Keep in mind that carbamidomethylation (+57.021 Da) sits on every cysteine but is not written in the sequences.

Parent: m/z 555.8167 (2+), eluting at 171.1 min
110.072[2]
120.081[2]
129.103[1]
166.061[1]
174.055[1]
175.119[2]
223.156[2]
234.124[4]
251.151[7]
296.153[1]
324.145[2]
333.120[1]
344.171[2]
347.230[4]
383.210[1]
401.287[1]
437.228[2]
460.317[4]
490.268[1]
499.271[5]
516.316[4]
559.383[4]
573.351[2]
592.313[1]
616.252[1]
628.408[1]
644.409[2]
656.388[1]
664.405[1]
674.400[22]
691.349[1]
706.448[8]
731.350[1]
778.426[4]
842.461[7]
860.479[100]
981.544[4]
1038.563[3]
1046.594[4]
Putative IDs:
- LHWTLVWR (0.99)
PTMs: none
Chemical formula: C55H79N15O10
Theoretical neutral mass: 1109.6134 Da
Precursor error: +4.9 ppm
Share of listed intensity explained: 73%
Bonds covered: 5 of 7
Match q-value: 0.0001
Measured neutral mass: 1109.619 Da
Order taken from the database: L5-W7
Peaks accounted for:
110.072  imm H
175.119  y1
223.156  a2
251.151  b2
296.153  internal HW-CO
324.145  internal HW
344.171  y2-NH3
437.228  b3
490.268  y7-H2O++
499.271  y7++
573.351  y4
656.388  y5-H2O
674.400  y5
842.461  y6-H2O
860.479  y6

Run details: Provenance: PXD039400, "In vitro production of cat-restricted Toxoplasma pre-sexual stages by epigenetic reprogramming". Organisms in this study: Homo sapiens and Toxoplasma gondii RH. The sample: strain: RH AP2XII-1 mAID / AP2XI-2 mAID; material: infected human foreskin fibroblast cells; genotype: AP2XII-1 and AP2XI-2 conditional double knockdown (auxin-inducible degron); treatment: indole-3-acetic acid (AP2 depletion); time: 48 h; medium: DMEM with 10% fetal bovine serum. Digested with trypsin. The spectra were recorded on Q Exactive HF.